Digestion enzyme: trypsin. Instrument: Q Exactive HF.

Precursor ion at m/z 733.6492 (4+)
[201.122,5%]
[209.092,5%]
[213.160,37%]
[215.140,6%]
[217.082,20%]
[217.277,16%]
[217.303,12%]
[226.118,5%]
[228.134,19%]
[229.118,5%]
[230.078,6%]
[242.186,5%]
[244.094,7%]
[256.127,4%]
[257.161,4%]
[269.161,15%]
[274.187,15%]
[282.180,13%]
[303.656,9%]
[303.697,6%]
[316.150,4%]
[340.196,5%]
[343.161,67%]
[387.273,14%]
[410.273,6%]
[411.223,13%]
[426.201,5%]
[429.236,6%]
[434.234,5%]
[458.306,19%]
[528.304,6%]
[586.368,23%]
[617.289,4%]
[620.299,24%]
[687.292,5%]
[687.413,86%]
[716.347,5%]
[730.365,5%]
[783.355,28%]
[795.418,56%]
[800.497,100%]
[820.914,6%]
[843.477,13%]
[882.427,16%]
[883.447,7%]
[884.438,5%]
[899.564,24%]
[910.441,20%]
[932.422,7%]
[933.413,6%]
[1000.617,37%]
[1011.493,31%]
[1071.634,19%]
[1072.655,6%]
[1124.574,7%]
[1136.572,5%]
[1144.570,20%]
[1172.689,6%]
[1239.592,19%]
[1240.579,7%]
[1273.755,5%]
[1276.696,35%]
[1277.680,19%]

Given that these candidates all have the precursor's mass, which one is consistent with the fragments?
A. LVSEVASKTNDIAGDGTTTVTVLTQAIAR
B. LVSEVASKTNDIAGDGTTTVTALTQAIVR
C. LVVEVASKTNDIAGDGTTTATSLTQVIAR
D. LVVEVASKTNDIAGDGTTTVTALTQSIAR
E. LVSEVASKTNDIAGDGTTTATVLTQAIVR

E (LVSEVASKTNDIAGDGTTTATVLTQAIVR).

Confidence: almost certain
Ion assignments: [(800.50, "y7"), (687.41, "y6"), (343.16, "int. NDI"), (213.16, "b2"), (1000.62, "y9"), (899.56, "y8"), (586.37, "y5"), (217.08, "int. SE"), (1144.57, "b11"), (1071.63, "y10"), (458.31, "y4"), (274.19, "y2"), (387.27, "y3"), (411.22, "b4-H2O"), (282.18, "b3-H2O"), (244.09, "int. AGD"), (820.91, "b17-H2O²⁺"), (429.24, "b4"), (230.08, "int. ND"), (528.30, "b5"), (1172.69, "y11"), (215.14, "int. LT"), (201.12, "int. TV"), (1273.76, "y12"), (229.12, "int. EV"), (316.15, "int. VSE"), (257.16, "y2-NH3")]